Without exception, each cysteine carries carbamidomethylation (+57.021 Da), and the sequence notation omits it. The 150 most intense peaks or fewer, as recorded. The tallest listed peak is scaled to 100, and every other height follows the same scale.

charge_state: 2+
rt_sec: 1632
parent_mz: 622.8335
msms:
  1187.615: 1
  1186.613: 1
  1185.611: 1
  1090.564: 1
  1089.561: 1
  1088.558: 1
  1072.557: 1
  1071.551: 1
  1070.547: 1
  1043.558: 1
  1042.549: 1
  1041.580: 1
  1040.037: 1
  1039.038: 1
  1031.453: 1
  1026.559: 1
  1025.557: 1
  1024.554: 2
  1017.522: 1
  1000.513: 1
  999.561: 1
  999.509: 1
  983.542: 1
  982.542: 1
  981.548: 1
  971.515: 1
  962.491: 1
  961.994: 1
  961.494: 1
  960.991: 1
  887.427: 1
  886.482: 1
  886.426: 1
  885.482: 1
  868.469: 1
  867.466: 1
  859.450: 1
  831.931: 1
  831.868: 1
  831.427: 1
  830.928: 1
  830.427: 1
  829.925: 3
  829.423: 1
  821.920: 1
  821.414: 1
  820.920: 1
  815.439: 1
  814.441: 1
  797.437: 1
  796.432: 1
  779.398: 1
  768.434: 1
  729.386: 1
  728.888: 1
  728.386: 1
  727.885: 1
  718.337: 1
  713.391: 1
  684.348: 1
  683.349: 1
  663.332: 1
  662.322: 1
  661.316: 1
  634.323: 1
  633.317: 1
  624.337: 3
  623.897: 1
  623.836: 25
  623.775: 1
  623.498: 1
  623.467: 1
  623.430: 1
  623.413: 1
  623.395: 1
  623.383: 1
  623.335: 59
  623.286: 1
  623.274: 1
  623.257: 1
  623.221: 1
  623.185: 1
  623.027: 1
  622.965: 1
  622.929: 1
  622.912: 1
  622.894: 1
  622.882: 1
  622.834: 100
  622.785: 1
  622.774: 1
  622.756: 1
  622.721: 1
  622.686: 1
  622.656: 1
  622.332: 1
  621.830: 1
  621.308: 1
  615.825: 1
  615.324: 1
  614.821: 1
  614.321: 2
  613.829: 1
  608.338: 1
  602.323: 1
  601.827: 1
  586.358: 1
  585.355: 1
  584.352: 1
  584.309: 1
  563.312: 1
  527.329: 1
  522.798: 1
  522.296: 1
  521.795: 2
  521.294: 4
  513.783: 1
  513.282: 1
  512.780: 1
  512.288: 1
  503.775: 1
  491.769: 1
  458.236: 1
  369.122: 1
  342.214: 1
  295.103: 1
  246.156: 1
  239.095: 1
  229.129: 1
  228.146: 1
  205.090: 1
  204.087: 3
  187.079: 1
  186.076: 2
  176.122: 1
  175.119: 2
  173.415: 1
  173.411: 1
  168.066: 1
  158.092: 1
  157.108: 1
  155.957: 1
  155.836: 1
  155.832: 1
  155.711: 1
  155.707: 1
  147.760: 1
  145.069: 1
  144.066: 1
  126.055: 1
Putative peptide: RAT(+203.08)EGPALAR
Est. probability: 0.85
Mods: an N-acetylhexosamine on T3; Chemical formula: C51H89N17O19; Theoretical neutral mass: 1243.6521 Da; Error: +0.3 ppm; Protein match: Isoform 2 of Low-density lipoprotein receptor-related protein 11 (LRP11, Q86VZ4-2); Protein positions: 207-216; Measured neutral mass: 1243.652 Da
Fragment ions: 157.11: y1-H2O, 158.09: y1-NH3, 175.12: y1, 176.12: y1 13C, 228.15: b2, 229.13: y2-NH3, 246.16: y2, 342.21: y3-NH3, 527.33: y5, 584.35: y6, 585.36: y6 13C, 586.36: y6 13C2, 613.83: precursor-H2O(2+), 614.32: precursor-NH3(2+), 614.82: precursor-NH3(2+) 13C, 615.32: precursor-NH3(2+) 13C2, 615.83: precursor-NH3(2+) 13C3, 622.83: precursor(2+), 633.32: a4, 634.32: a4 13C, 661.32: b4, 662.32: b4 13C, 713.39: y7, 718.34: b5, 886.43: b7, 887.43: b7 13C, 971.52: a8, 999.51: b8, 1000.51: b8 13C, 1017.52: y8, 1042.55: a9, 1043.56: a9 13C, 1070.55: b9, 1071.55: b9 13C, 1072.56: b9 13C2, 1088.56: y9, 1089.56: y9 13C, 1090.56: y9 13C2

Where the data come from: The sample was taken from Homo sapiens. The sample: strain: OVCAR-3; material: secretome (conditioned culture medium); genotype: COSMC knockout (SimpleCell); medium: RPMI 1640 with 10% fetal calf serum; health: ovarian cancer; extract: VVA lectin weak affinity chromatography Tn-glycopeptide enrichment. The sample was digested using trypsin. Instrument: Orbitrap Fusion; fragmentation: HCD.